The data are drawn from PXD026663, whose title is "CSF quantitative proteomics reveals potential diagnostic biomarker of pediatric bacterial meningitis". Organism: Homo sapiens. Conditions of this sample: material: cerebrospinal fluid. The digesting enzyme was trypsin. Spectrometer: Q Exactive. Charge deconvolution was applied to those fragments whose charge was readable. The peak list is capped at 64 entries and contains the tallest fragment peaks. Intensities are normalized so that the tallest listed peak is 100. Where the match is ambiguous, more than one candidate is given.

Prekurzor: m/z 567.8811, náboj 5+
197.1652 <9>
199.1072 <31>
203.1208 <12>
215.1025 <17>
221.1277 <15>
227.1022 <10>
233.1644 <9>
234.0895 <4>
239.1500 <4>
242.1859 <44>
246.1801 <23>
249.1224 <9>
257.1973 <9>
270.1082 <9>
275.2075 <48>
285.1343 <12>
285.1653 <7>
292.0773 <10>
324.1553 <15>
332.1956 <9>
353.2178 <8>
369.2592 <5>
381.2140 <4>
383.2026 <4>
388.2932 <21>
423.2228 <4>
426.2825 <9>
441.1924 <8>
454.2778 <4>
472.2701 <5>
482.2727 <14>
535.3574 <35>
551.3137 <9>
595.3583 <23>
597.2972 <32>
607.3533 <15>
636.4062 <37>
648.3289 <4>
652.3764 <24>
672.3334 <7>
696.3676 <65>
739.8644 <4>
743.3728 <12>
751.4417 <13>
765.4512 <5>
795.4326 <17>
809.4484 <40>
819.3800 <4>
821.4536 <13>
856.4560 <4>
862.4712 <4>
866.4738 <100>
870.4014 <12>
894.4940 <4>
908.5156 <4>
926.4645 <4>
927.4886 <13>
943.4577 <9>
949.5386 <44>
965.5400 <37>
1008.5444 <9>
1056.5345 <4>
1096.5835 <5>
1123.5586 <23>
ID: [Carbamidomethyl]-LVRPEVDVMC[Carbamidomethyl]TAFHDNEETFLKK
Confidence in the match: moderate, 65%
Lower-ranked matches: LVRPE[Carbamidomethyl]VDVMC[Carbamidomethyl]TAFHDNEETFLKK [very weak, 10%]
These differ only in where the modification sits.
Fragment assignments (first sequence):
275.2075 y2
388.2932 y3
535.3574 y4
636.4062 y5
765.4512 y6
894.4940 y7
1008.5444 y8
1123.5586 y9
739.8644 y12++
870.4014 y14++
426.2825 b3
652.3764 b5
751.4417 b6
866.4738 b7
965.5400 b8
1096.5835 b9
257.1973 y2-H2O
242.1859 a2
199.1072 int(PE-CO)
215.1025 int(VD)
221.1277 int(TF-CO)
227.1022 int(PE)
249.1224 int(TF)
285.1343 int(FH)
292.0773 int(MC[Carbamidomethyl])
383.2026 int(RPE)
482.2727 int(VRPE)